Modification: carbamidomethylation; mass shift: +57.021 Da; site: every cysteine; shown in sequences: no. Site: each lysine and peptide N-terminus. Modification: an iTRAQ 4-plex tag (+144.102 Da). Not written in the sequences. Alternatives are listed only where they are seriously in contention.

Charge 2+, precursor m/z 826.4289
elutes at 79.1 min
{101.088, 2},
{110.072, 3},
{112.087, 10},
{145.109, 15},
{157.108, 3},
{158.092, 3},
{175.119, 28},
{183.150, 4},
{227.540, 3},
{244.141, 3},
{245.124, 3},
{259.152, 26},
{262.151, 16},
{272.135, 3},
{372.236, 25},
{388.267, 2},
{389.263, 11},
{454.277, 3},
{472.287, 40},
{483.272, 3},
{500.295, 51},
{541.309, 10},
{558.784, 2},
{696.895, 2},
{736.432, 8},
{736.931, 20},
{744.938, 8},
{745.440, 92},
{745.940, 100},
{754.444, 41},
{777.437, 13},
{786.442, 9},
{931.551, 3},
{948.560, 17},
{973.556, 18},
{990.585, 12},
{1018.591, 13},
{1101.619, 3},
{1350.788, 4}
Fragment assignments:
112.09: immonium R-NH3
145.11: tag ion
157.11: y1-H2O
158.09: y1-NH3
175.12: y1
244.14: y2-H2O
245.12: y2-NH3
259.15: b1
262.15: y2
372.24: b2
454.28: y4-H2O
472.29: y4
483.27: b3-NH3
500.30: b3
541.31: y5-H3PO4
777.44: parent-H3PO4(2+)
Call: NLQPLM[Oxidation]RS[Phospho]PISR 99%
Precursor error: +2.0 ppm; Explained intensity: 40%; Bond coverage: 6 of 11; Organism: Mus musculus; Observed mass: 1650.843 Da

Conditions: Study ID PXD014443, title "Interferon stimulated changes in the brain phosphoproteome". The sample analysed here came from Mus musculus. Recorded for this sample: material: primary astrocytes; extract: singly phosphorylated peptides; fraction: 2. The enzyme used for digestion was trypsin. Run on Q Exactive.